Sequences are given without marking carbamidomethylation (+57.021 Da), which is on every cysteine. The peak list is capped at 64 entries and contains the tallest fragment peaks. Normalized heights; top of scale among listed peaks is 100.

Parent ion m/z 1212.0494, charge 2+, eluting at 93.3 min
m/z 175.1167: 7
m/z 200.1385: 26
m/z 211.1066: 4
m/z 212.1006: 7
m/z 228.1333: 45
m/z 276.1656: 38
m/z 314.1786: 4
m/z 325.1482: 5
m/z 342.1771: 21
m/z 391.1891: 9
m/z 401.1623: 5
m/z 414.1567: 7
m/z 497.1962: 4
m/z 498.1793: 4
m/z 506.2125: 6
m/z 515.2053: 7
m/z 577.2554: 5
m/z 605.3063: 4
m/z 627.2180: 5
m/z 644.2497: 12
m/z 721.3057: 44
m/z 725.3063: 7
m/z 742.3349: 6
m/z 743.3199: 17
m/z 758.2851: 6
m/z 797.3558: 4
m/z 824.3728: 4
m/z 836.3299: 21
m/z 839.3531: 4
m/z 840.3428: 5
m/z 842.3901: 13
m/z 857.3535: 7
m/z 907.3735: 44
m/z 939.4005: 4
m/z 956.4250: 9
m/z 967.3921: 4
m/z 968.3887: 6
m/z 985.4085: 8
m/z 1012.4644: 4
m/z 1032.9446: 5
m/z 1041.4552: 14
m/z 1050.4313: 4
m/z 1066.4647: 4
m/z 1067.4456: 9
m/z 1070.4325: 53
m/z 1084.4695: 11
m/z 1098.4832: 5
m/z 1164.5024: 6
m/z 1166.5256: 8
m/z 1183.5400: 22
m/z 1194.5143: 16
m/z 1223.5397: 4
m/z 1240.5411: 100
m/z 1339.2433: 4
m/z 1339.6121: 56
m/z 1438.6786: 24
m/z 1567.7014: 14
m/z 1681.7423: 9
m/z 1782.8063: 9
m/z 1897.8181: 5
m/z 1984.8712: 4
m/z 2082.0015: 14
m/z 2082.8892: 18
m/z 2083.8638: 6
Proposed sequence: NINPSDTNEVVGLYADGSADDTR
Confidence: 99%
Monoisotopic mass: 2422.0884 Da | Mass error: -1.7 ppm | Matched intensity: 82% | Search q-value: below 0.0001 | Neutral mass: 2422.084 Da
Ions assigned:
| m/z | ion |
|---|---|
| 175.1167 | y1 |
| 276.1656 | y2 |
| 391.1891 | y3 |
| 506.2125 | y4 |
| 577.2554 | y5 |
| 721.3057 | y7 |
| 836.3299 | y8 |
| 907.3735 | y9 |
| 1070.4325 | y10 |
| 1240.5411 | y12 |
| 1339.6121 | y13 |
| 1438.6786 | y14 |
| 1567.7014 | y15 |
| 1681.7423 | y16 |
| 1782.8063 | y17 |
| 1897.8181 | y18 |
| 1984.8712 | y19 |
| 1041.4552 | y20(2+) |
| 1098.4832 | y21(2+) |
| 228.1333 | b2 |
| 342.1771 | b3 |
| 742.3349 | b7 |
| 985.4085 | b9 |
| 1084.4695 | b10 |
| 1183.5400 | b11 |
| 1032.9446 | y20-NH3(2+) |
| 211.1066 | b2-NH3 |
| 325.1482 | b3-NH3 |
| 725.3063 | b7-NH3 |
| 839.3531 | b8-NH3 |
| 967.3921 | b9-H2O |
| 968.3887 | b9-NH3 |
| 1066.4647 | b10-H2O |
| 1067.4456 | b10-NH3 |
| 1166.5256 | b11-NH3 |
| 1223.5397 | b12-NH3 |
| 200.1385 | a2 |
| 314.1786 | a3 |
| 212.1006 | int. NP |
| 401.1623 | int. PSDT |
| 414.1567 | int. NPSD |
| 515.2053 | int. PSDTN |
| 644.2497 | int. PSDTNE |

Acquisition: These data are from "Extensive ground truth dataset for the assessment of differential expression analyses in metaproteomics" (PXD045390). Cleavage enzyme: trypsin. Acquisition details: instrument Orbitrap Exploris 480, fragmentation HCD.